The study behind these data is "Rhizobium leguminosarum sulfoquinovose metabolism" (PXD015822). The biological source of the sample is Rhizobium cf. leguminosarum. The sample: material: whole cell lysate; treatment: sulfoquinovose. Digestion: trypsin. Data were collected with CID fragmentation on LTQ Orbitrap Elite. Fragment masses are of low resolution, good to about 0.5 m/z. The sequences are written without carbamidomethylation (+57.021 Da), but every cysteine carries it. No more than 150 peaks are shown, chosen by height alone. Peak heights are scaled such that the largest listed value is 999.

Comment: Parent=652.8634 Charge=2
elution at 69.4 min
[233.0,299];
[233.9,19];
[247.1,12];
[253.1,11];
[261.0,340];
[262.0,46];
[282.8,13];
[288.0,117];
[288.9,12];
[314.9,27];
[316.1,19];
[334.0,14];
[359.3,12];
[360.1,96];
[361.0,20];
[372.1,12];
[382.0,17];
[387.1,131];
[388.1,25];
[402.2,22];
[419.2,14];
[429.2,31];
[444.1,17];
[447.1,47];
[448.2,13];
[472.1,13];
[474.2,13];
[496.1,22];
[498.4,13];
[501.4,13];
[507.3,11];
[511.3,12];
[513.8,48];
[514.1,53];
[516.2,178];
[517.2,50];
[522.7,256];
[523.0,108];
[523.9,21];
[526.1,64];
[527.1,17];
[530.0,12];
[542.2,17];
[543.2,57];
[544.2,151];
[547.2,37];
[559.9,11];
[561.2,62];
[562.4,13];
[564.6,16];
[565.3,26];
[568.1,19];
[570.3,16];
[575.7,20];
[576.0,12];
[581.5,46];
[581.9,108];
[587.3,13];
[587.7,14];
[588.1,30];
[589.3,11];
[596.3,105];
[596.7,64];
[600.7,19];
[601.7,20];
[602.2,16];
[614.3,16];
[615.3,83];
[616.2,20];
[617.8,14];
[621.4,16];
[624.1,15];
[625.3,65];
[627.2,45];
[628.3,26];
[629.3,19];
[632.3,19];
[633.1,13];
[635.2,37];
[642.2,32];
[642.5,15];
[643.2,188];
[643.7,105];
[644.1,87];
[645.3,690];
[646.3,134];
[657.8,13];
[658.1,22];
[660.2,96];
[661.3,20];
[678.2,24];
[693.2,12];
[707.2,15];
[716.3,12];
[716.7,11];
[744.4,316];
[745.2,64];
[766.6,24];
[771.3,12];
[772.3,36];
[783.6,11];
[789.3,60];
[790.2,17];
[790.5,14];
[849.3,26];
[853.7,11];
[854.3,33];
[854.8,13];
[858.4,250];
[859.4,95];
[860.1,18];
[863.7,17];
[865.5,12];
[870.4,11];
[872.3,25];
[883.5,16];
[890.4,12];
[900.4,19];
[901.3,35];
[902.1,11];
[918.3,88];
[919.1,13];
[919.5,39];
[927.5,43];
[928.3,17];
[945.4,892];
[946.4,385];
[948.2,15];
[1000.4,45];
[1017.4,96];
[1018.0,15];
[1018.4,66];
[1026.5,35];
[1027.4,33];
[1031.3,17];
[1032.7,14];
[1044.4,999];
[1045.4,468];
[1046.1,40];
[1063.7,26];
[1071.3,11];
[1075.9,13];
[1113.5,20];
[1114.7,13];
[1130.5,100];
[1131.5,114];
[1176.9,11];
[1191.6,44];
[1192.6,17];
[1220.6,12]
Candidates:
- IFVSNVEEVIR (0.99)
Formula: C59H97N15O18
Mass error: -1.0 ppm
Share of listed intensity explained: 75%
Bond coverage: 10 of 10
Protein: Nitrogen regulatory protein P-II (glnB, P09827)
Position in protein: 90-100
Annotation:
ion	m/z
y9	1044.4
y8	945.4
y5	645.3
y9 M+1	1045.4
y8 M+1	946.4
b2	261.0
y6	744.4
a2	233.0
y9^2+	522.7
y7	858.4
b6-NH3	643.2
y4	516.2
b5-NH3	544.2
y5 M+1	646.3
y3	387.1
y2	288.0
y10^2+	596.3
precursor-H2O^2+	643.7
b10	1130.5
b9	1017.4
b3	360.1
b6	660.2
y7 M+1	859.4
b8	918.3
y6 M+1	745.2
b5	561.2
b7	789.3
b5-H2O	543.2
y4 M+1	517.2
b4	447.1
b9-NH3	1000.4
y5-H2O	627.2
y10	1191.6
y8-H2O	927.5
b7-NH3	772.3
b8-NH3	901.3
y9-H2O	1026.5
b6-H2O	642.2
b4-H2O	429.2
y3 M+1	388.1
b3 M+1	361.0
b6 M+1	661.3
y8-H2O M+1	928.3
y10 M+1	1192.6
b7 M+1	790.2
b4 M+1	448.2
b5 M+1	562.4
b8-NH3 M+1	902.1